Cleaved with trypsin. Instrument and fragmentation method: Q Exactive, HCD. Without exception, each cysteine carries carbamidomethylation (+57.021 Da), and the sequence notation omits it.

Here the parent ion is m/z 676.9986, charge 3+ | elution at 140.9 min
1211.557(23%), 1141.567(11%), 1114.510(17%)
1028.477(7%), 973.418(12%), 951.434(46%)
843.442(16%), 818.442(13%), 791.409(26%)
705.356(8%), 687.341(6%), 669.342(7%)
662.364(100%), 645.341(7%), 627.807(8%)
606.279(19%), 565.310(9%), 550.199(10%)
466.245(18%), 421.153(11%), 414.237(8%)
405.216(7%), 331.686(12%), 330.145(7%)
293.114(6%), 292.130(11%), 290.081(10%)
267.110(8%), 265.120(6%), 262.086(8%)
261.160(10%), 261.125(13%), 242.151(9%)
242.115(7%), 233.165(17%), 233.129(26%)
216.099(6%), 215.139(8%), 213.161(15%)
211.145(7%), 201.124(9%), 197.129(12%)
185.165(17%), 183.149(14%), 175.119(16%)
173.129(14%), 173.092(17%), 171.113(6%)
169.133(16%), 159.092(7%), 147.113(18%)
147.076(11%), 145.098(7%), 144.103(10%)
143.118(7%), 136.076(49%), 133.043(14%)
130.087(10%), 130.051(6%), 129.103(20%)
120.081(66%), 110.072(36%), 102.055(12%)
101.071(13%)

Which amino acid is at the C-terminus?
Arginine, R.

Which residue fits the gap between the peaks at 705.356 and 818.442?
Measured gap 113.086 versus residue mass 113.084: a match to leucine or isoleucine (L/I).

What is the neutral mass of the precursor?
By the relation M = (m/z − 1.00728) × 3, M is 2027.974 Da.

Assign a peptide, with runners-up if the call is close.
TALQSGFLPYCEPVYQR (prob. 99%)

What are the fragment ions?
y(1) 175.119, y(3) 466.245, y(4) 565.310, y(5) 662.364, y(5)^2 331.686, y(6) 791.409, y(7) 951.434, y(8) 1114.510, y(9) 1211.557, y(9)^2 606.279, b(2) 173.092, b(4) 414.237, b(7) 705.356, b(8) 818.442, y(5)-NH3 645.341, b(7)-H2O 687.341, a(2) 145.098, int PV-CO 169.133, int LP-CO 183.149, int PV 197.129, int LP 211.145, int QS 216.099, int PY-CO 233.129, int FL-CO 233.165, int LQ 242.151, int PY 261.125, int FL 261.160, int CE-CO 262.086, int CE 290.081, int YQ 292.130, int SGFL 405.216, int PYC 421.153, int PYCE 550.199, Imm-Q 101.071, Imm-E 102.055, Imm-F 120.081, Imm-C(cam) 133.043, Imm-Y 136.076

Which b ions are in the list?
b2, b4, b7 and b8.